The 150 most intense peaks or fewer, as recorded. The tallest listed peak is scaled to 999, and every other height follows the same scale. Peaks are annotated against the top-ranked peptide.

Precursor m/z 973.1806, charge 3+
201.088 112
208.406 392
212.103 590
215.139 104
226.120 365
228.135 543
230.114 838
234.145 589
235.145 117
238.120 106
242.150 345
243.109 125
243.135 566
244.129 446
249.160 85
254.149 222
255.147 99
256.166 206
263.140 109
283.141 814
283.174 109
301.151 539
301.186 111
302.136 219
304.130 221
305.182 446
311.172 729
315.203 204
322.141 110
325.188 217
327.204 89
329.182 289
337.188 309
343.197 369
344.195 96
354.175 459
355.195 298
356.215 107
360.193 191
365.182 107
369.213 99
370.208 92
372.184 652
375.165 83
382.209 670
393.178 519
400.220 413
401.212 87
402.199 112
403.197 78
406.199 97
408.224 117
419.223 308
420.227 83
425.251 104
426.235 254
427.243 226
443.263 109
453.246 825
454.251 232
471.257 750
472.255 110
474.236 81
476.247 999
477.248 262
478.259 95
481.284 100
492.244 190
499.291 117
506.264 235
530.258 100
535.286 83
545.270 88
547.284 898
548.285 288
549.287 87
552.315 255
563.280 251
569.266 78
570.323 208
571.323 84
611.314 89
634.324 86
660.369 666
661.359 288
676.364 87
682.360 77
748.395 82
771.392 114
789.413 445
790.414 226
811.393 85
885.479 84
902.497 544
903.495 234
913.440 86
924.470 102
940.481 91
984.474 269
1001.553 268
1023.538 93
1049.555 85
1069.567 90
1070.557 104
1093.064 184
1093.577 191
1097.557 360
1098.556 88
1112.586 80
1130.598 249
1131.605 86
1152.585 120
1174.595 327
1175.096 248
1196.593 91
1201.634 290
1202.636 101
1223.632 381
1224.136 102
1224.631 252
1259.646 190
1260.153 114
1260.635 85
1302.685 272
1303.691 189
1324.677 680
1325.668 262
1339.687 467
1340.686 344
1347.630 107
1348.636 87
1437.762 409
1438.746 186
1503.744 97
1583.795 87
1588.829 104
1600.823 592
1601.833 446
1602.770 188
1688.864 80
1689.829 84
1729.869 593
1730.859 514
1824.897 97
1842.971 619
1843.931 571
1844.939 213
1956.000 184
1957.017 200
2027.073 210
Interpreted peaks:
234.145 → y2 +SK
305.182 → y3 +A
419.223 → y4 +N
476.247 → y5 +G
547.284 → y6 +A
660.369 → y7 +L
811.393 → y8 +E(+21.98)
406.199 → y8++
924.470 → y9 +L
1023.538 → y10 +V
1152.585 → y11 +E
1223.632 → y12 +A
1324.677 → y13 +T
1437.762 → y14 +L
1600.823 → y15 +Y
1729.869 → y16 +E
1842.971 → y17 +L
1956.000 → y18 +I
2027.073 → y19 +A
1049.555 → y20++ +A
1093.064 → y21++ +S
1174.595 → y22++ +Y
1259.646 → y24++ +AV
228.135 → b3 +VGA
329.182 → b4 +T
400.220 → b5 +A
471.257 → b6 +A
570.323 → b7 +V
401.212 → y4-H2O
402.199 → y4-NH3
230.114 → y5-NH3++
530.258 → y6-NH3
1583.795 → y15-NH3
311.172 → b4-H2O
382.209 → b5-H2O
453.246 → b6-H2O
552.315 → b7-H2O
301.186 → a4
443.263 → a6
201.088 → internal AE
215.139 → internal LT
226.120 → internal ATA-H2O
235.145 → internal VY-CO
242.150 → internal AAV
243.109 → internal AGN
243.135 → internal LE
244.129 → internal ATA
256.166 → internal AAI
263.140 → internal VY
301.151 → internal GATA
302.136 → internal TAE
304.130 → internal YSA-H2O
322.141 → internal YSA
343.197 → internal TAAV
356.215 → internal ILE
393.178 → internal YSAA
420.227 → y4 13C
454.251 → b6-H2O 13C
477.248 → y5 13C
548.285 → y6 13C
549.287 → y6 13C2
571.323 → b7 13C
1175.096 → y22++ 13C
1224.631 → y12 13C
1260.153 → y24++ 13C
1601.833 → y15 13C
1730.859 → y16 13C
1957.017 → y18 13C
Proposed peptide: VGATAAVYSAAILEYLTAEVLELAGNASK with a sodium ion in place of a proton (+21.982 Da); the site is not settled (prob. 0.90)
From protein: Histone H2A (H2AZ2, A0ABI7Y3M9)
Residues: 138-166
Protein's organism: Felis catus

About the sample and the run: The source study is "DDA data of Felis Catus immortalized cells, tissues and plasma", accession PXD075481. The analysed material came from Felis catus. Recorded for this sample: material: brain tissue; health: healthy. The enzyme used for digestion was trypsin. These are HCD spectra acquired on Q Exactive HF.